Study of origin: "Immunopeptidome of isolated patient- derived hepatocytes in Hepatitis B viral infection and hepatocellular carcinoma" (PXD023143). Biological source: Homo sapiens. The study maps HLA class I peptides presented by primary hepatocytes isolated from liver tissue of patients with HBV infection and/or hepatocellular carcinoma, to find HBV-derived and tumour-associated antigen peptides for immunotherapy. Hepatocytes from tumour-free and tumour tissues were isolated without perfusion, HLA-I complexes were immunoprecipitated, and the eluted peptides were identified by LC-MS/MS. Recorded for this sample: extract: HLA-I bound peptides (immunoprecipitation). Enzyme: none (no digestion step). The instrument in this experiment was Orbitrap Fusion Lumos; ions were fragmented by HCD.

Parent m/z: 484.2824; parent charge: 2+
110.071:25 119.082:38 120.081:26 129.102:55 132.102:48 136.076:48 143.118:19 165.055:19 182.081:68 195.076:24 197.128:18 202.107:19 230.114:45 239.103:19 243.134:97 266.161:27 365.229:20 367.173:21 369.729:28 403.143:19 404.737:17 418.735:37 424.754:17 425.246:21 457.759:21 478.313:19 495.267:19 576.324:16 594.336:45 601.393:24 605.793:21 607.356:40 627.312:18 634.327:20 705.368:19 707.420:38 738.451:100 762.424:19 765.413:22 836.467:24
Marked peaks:
y1 +L	132.102
y5	601.393
y6 +H	738.451
y6++	369.729
b2 +TQ	230.114
b3 +H	367.173
b4 +K	495.267
b5 +V	594.336
b6 +L	707.420
b7 +E	836.467
b7++	418.735
y2-H2O	243.134
y7-H2O++	424.754
y7-NH3++	425.246
b5-H2O	576.324
internal HK	266.161
internal HKV	365.229
internal HKVL	478.313
immonium H	110.071
Candidate peptides:
  TQHKVLEL (99%)
Theoretical neutral mass: 966.5498 Da
Precursor error: +0.4 ppm